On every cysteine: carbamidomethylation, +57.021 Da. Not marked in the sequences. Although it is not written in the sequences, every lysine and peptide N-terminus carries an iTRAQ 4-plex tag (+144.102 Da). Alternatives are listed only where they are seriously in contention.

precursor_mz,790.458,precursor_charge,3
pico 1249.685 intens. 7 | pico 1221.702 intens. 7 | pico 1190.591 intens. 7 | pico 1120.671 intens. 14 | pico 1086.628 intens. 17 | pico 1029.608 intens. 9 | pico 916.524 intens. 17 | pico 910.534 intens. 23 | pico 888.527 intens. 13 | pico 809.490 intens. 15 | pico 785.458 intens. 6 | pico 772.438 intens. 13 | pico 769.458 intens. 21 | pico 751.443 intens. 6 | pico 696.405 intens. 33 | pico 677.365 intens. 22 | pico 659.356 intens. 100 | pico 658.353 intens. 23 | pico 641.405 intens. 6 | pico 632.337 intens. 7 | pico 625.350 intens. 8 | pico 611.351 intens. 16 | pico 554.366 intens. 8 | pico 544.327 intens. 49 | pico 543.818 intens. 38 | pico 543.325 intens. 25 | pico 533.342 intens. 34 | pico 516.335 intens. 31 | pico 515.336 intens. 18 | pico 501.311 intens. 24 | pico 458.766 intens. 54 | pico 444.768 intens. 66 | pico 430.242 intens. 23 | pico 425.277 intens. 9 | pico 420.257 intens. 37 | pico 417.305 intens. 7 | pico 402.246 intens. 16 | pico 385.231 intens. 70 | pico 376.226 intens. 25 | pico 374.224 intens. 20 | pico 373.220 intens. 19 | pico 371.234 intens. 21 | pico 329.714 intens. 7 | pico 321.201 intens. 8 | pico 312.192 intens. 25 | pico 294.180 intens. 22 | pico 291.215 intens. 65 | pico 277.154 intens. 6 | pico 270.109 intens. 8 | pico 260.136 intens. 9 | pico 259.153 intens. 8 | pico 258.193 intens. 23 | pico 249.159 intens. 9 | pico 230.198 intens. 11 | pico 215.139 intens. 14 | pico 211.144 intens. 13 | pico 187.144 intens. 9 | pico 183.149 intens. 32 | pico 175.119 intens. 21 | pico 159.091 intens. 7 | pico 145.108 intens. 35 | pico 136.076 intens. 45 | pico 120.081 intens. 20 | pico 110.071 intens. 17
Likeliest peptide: KHSQFIGYPITLYLEK (0.99)
Modifications: only the fixed ones; Backbone bonds with an ion: 14 of 15; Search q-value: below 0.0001; Measured neutral mass: 2368.352 Da; Order not shown by the fragments: P9-I10
Fragment ions:
ion	m/z
y1	291.22
y2	420.26
y3	533.34
y4	696.41
y5	809.49
y6	910.53
y8	1120.67
b1	417.31
b2	554.37
b3^2+	321.20
b4	769.46
b4^2+	385.23
b5	916.52
b5^2+	458.77
b6	1029.61
b7	1086.63
b7^2+	543.82
b8	1249.69
b8^2+	625.35
y2-H2O	402.25
y3-H2O	515.34
b4-H2O	751.44
b4-H2O^2+	376.23
a5	888.53
a8	1221.70
int(PI-CO)	183.15
int(IT-CO)	187.14
int(PI)	211.14
int(IT)	215.14
int(LY-CO)	249.16
int(LY)	277.15
int(PIT-H2O)	294.18
int(PIT)	312.19
int(PITL)	425.28
imm(H)	110.07
imm(F)	120.08
imm(Y)	136.08
tag ion	145.11

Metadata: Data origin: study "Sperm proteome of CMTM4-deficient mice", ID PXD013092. Biological source: Mus musculus. The sample: material: sperm; itraq mix: Cmtm4 knockout and wild type. enzyme=trypsin. MS used: Q Exactive.